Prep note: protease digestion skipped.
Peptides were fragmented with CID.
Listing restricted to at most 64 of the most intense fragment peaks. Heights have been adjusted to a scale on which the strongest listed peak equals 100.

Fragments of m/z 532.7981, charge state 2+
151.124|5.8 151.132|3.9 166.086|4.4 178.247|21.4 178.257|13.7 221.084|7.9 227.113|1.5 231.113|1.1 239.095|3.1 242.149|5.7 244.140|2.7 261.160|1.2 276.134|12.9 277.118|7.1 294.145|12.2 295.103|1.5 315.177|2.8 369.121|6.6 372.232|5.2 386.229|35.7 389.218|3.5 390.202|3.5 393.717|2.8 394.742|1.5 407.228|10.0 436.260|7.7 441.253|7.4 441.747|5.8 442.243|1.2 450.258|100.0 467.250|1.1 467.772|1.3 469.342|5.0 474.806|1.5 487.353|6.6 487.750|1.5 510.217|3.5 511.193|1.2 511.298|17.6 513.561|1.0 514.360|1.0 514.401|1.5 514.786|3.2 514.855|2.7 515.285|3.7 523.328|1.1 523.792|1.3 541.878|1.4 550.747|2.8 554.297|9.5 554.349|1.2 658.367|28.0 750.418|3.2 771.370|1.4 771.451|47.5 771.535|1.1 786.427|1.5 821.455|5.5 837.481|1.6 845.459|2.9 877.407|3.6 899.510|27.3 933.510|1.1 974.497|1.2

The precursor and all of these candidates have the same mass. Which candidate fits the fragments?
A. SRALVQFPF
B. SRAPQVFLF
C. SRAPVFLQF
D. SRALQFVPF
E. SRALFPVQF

SRAPVFLQF, choice C. Count the b and y ions that match: 7 for A, 9 for B, 14 for C, 7 for D and 10 for E.

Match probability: 0.99
Peak labels:
y1 166.09
b2-NH3 227.11
int LQ 242.15
b2 244.14
int FL 261.16
y2-H2O 276.13
y2-NH3 277.12
y2 294.15
b3 315.18
b7++ 386.23
y3-H2O 389.22
y3-NH3 390.20
y3 407.23
b8-H2O++ 441.25
b8-NH3++ 441.75
b8++ 450.26
b5 511.30
precursor-H2O++ 523.79
y4 554.30
b6 658.37
y6 750.42
b7 771.45
y7 821.46
b8 899.51